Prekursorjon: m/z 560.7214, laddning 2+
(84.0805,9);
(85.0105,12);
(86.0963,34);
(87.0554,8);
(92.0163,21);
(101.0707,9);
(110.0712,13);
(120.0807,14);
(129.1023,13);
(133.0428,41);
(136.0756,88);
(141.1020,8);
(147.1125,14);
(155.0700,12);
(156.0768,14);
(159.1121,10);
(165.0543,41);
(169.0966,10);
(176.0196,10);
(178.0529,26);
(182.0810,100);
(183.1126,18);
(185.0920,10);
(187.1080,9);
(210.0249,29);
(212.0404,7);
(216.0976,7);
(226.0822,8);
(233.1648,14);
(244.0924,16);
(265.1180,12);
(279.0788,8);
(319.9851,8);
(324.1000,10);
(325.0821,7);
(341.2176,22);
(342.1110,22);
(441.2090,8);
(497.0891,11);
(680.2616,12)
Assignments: y1 +Y 182.08, y2 +C[+57.0215] 342.11, b6 680.26, y2-H2O 324.10, a2 185.09, imm N 87.06, imm H 110.07, imm C(cam) 133.04, imm Y 136.08
Sequence: DPNDHTVC[+57.0215]Y
Confidence: 70%
Measured neutral mass: 1119.428 Da

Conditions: The biological source of the sample is Mus musculus. The sample: strain: C57BL/6J; material: testis; time: 8 weeks of age; extract: calmodulin immunoprecipitation eluate. Digestion enzyme: trypsin. Tandem mass spectra were obtained on Q Exactive HF. Where isotope peaks gave a fragment's charge, it was converted to its singly charged m/z.